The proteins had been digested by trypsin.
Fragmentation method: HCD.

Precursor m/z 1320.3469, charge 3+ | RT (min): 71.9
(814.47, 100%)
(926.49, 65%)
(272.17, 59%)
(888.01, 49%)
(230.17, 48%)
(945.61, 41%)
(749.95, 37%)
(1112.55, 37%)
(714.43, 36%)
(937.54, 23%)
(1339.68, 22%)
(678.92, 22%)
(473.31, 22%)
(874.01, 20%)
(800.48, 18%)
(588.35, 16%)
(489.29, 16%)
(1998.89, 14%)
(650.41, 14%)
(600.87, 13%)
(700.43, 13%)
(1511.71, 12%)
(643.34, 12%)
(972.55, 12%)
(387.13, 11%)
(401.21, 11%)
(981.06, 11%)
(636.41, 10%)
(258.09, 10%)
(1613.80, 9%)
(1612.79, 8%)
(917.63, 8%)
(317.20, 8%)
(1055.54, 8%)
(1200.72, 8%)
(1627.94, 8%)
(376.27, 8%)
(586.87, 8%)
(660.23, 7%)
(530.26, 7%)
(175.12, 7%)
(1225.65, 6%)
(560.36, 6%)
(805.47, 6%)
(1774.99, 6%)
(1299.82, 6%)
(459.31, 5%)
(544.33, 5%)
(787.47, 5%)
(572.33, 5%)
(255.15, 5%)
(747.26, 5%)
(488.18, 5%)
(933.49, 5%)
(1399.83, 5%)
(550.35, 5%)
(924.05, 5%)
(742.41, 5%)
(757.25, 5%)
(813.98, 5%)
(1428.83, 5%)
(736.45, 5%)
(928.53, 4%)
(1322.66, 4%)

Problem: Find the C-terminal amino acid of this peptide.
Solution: R = arginine.

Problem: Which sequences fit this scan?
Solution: [TMT6plex]-SATVK[TMT6plex]PGTVGAAEFVSPC[Carbamidomethyl]ETGDNIGEPSVLEEPR
Estimated probability: 99%

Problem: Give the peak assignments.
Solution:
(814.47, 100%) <b13++>
(926.49, 65%) <y8>
(272.17, 59%) <y2>
(888.01, 49%) <b14++>
(230.17, 48%) <whole tag>
(945.61, 41%) <b5>
(749.95, 37%) <b12++>
(1112.55, 37%) <y10>
(714.43, 36%) <b11++>
(937.54, 23%) <b15++>
(1339.68, 22%) <y12>
(678.92, 22%) <b10++>
(473.31, 22%) <b5++>
(874.01, 20%) <?>
(800.48, 18%) <?>
(588.35, 16%) <b4>
(489.29, 16%) <b3>
(1998.89, 14%) <y18>
(650.41, 14%) <b9++>
(600.87, 13%) <b8++>
(700.43, 13%) <?>
(1511.71, 12%) <y14>
(643.34, 12%) <y5>
(972.55, 12%) <b16-NH3++>
(387.13, 11%) <int(PC[Carbamidomethyl]E)>
(401.21, 11%) <y3>
(981.06, 11%) <b16++>
(636.41, 10%) <?>
(258.09, 10%) <int(PC[Carbamidomethyl])>
(1613.80, 9%) <y15 isotope>
(1612.79, 8%) <y15>
(917.63, 8%) <?>
(317.20, 8%) <b1>
(1055.54, 8%) <y9>
(1200.72, 8%) <b8>
(1627.94, 8%) <b13>
(376.27, 8%) <?>
(586.87, 8%) <?>
(660.23, 7%) <int(PC[Carbamidomethyl]ETGD)>
(530.26, 7%) <y4>
(175.12, 7%) <y1>
(1225.65, 6%) <y11>
(560.36, 6%) <a4>
(805.47, 6%) <b13-H2O++>
(1774.99, 6%) <b14>
(1299.82, 6%) <?>
(459.31, 5%) <?>
(544.33, 5%) <?>
(787.47, 5%) <?>
(572.33, 5%) <?>
(255.15, 5%) <y2-NH3>
(747.26, 5%) <?>
(488.18, 5%) <int(PC[Carbamidomethyl]ET)>
(933.49, 5%) <?>
(1399.83, 5%) <?>
(550.35, 5%) <b7++>
(924.05, 5%) <?>
(742.41, 5%) <y6>
(757.25, 5%) <?>
(813.98, 5%) <?>
(1428.83, 5%) <?>
(736.45, 5%) <?>
(928.53, 4%) <b15-H2O++>
(1322.66, 4%) <y12-NH3>

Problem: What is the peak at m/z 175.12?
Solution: m/z 175.12 is due to y1, that is, the last residue (R), charge 1+.